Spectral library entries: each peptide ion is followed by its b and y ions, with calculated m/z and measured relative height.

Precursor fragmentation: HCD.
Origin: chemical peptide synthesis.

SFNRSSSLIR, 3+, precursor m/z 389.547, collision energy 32
175.119 370 y1
235.108 40 b2
253.130 10 b4^2
288.203 140 y2
401.287 90 y3
409.746 60 y7^2
466.767 999 y8^2
488.319 130 y4
505.252 30 b4
540.301 350 y9^2
575.351 80 y5
592.284 10 b5
662.383 120 y6
679.316 20 b6
766.348 10 b7

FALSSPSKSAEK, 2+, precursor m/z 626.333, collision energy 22
147.113 130 y1
219.113 500 b2
276.155 60 y2
332.197 260 b3
347.193 20 y3
417.222 40 y8^2
419.229 110 b4
434.225 50 y4
460.738 140 y9^2
506.261 80 b5
517.280 999 y10^2
552.798 290 y11^2
649.352 40 y6
746.404 579 y7
818.441 20 b8
833.436 300 y8
905.473 20 b9
920.468 609 y9
976.510 60 b10
1033.552 210 y10
1105.552 160 b11

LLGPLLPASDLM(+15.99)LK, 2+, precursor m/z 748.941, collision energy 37
147.113 21 y1
227.175 105 b2
260.197 42 y2
284.197 53 b3
381.250 252 b4
407.232 137 y3
445.736 105 y8^2
494.334 189 b5
502.278 21 y9^2
520.316 126 y4
607.418 21 b6
635.343 42 y5
722.375 95 y6
793.412 74 y7
890.465 999 y8
1003.549 116 y9
1116.633 21 y10
1213.686 11 y11
1270.708 42 y12

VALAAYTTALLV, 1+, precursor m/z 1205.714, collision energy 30
171.113 127 b2
284.197 291 b3
355.234 490 b4
426.271 999 b5
589.334 636 b6
690.382 272 b7
791.430 708 b8
862.467 981 b9
975.551 436 b10

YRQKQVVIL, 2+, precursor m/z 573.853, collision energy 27
132.102 20 y1
245.186 360 y2
320.172 50 b2
344.254 30 y3
352.696 30 b5^2
402.230 380 b6^2
448.230 40 b3
451.764 939 b7^2
508.306 999 b8^2
576.325 90 b4
704.384 130 b5
803.452 280 b6
902.521 509 b7
1015.605 40 b8

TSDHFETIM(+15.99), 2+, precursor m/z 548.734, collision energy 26
166.053 999 y1
279.137 120 y2
380.185 30 y3
409.669 10 b7^2
441.173 40 b4
588.241 60 b5
717.284 140 b6
818.332 320 b7
908.382 10 y7
931.416 420 b8